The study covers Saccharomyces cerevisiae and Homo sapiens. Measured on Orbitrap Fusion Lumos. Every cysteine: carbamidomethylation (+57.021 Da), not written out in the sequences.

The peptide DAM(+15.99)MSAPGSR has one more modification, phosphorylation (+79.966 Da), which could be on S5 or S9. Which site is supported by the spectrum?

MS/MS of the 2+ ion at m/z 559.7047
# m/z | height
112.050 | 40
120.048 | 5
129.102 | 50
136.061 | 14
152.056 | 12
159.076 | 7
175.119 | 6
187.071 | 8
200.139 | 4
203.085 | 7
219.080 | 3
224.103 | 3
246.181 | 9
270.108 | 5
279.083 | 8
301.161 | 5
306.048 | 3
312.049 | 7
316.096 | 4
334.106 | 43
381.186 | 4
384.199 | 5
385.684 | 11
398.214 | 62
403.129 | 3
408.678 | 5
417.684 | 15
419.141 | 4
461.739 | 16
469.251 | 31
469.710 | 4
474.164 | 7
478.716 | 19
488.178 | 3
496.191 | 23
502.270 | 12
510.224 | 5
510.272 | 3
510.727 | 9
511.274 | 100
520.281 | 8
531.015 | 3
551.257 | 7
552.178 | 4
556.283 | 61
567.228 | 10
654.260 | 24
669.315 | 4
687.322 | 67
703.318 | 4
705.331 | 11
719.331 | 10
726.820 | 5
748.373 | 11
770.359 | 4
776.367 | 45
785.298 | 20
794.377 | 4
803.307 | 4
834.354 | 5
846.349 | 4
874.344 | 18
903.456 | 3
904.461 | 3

y4 at 496.191, b5 at 552.178 and y5 at 567.228 can be matched with the modification on S9, but not with it on S5. The modification is placed on S9, which gives DAM(+15.99)MSAPGS(+79.97)R.

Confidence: high
Assigned peaks: 687.322 = y7-H3PO4, 398.214 = y4-H3PO4, 556.283 = y6-H3PO4, 334.106 = b3, 469.251 = y5-H3PO4, 654.260 = y6, 496.191 = y4, 785.298 = y7, 417.684 = y8-H3PO4²⁺, 567.228 = y5, 187.071 = b2, 279.083 = internal-M(+15.99)M, 159.076 = a2, 175.119 = y1, 834.354 = y8-H3PO4, 270.108 = b3-CH4SO, 301.161 = y3-H3PO4, 316.096 = b3-H2O, 552.178 = b5, 219.080 = internal-AM(+15.99), 488.178 = b5-CH4SO